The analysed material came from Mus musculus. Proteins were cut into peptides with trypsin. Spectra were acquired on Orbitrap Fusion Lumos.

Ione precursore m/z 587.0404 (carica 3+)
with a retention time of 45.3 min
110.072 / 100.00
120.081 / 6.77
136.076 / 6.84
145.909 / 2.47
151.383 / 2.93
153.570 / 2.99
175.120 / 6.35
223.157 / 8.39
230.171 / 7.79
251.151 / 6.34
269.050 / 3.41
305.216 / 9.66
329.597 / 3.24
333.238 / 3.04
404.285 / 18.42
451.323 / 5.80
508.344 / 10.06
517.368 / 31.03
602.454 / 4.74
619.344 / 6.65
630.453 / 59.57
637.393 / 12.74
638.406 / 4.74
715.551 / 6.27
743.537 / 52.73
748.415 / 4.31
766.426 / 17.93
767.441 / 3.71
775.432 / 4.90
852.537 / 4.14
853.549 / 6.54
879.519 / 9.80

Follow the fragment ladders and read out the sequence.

With a charge of 3+, the precursor at m/z 587.0404 amounts to 1758.099 Da as a neutral molecule.

From the C-terminus, the y series, with water plus one proton (19.018) as its origin:
y1 451.323: +432.305 = K(+304.21)
y2 508.344: +57.021 = G
y3 637.393: +129.049 = E
y4 766.426: +129.033 = E
y5 879.519: +113.093 = L/I
Mass difference, last y ion to MH+: 879.59 = an unassigned stretch

b ions: N-terminus first, starting mass one proton (1.007):
b1 404.285: +403.278 = V with the terminal +304.21
b2 517.368: +113.083 = L/I
b3 630.453: +113.085 = L/I
b4 743.537: +113.084 = L/I

Across the two ladders, b 743.537 to the complement of y 879.519: 137.06 = H

The peptide matched here is (+304.21)-VLLLHLEEGK(+304.21); its mass is calculated as 1758.090 Da. Caveat: nothing in these steps tells L from I.

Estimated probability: 0.99
Annotation: 110.07 (Imm-H); 223.16 (int(LH-CO)); 251.15 (int(LH)); 305.22 (cleaved tag); 404.29 (b(1)); 451.32 (y(1)); 508.34 (y(2)); 517.37 (b(2)); 602.45 (a(3)); 630.45 (b(3)); 637.39 (y(3)); 743.54 (b(4)); 748.42 (y(4)-H2O); 766.43 (y(4)); 879.52 (y(5))